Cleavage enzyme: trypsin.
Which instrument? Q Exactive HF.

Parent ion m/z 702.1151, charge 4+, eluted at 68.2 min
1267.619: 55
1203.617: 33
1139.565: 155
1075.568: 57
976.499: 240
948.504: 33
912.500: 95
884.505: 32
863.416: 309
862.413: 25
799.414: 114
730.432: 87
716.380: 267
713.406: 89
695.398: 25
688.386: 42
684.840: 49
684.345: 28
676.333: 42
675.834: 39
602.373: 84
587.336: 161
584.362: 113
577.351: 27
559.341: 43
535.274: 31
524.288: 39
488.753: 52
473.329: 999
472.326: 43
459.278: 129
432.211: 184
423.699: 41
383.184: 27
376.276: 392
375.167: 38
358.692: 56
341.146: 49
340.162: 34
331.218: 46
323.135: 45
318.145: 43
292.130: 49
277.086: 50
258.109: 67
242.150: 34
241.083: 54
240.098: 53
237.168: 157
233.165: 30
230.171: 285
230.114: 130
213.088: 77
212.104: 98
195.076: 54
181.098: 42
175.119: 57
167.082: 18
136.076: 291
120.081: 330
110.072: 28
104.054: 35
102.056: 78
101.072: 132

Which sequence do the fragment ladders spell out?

In neutral form, the 4+ precursor at m/z 702.1151 has a mass of 2804.431 Da.

In the y series, reading runs from the C-terminus and begins at water plus a proton (19.018):
y1 376.276: +357.258 = K(+229.16)
y2 473.329: +97.053 = P
y3 602.373: +129.044 = E
y4 730.432: +128.059 = Q
Spacing between the final y ion and MH+: 2075.01 = an unresolved gap

Take a proton (1.007) as the start and read the b series from the N-terminus:
b1 331.218: +330.211 = T with the terminal +229.16
b2 459.278: +128.060 = Q
b3 587.336: +128.058 = Q
b4 716.380: +129.044 = E
b5 863.416: +147.036 = M(+15.99)
b6 976.499: +113.083 = L/I
b7 1139.565: +163.066 = Y
b8 1267.619: +128.054 = Q

Between the cleavages of b 1267.619 and y 730.432, by the precursor mass: 808.39 = an unresolved gap

Reading, N- to C-terminus: [TMT6plex]-TQQEM[Oxidation]LYQ<gap 808.39>QEPK[TMT6plex] (unresolved stretches are given as masses). L = Leu or Ile.

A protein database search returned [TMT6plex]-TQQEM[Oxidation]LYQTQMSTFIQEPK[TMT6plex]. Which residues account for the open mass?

808.39: TQMSTFI, 808.379 by calculation
Whole peptide: calculated 2804.413 Da, measured 2804.431.

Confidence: confident, 99%
Peak labels:
101.07: Q immonium
102.06: E immonium
104.05: M immonium
120.08: F immonium
136.08: Y immonium
212.10: internal QT-H2O
230.11: internal QT
230.17: cleaved tag
237.17: y2++
240.10: internal QE-H2O
242.15: internal IQ
258.11: internal QE
277.09: internal EM[Oxidation]
292.13: internal YQ
331.22: b1
376.28: y1
459.28: b2
473.33: y2
559.34: a3
584.36: y3-H2O
587.34: b3
602.37: y3
688.39: a4
713.41: y4-NH3
716.38: b4
730.43: y4
799.41: b5-CH4SO
863.42: b5
912.50: b6-CH4SO
948.50: a6
976.50: b6
1075.57: b7-CH4SO
1139.57: b7
1203.62: b8-CH4SO
1267.62: b8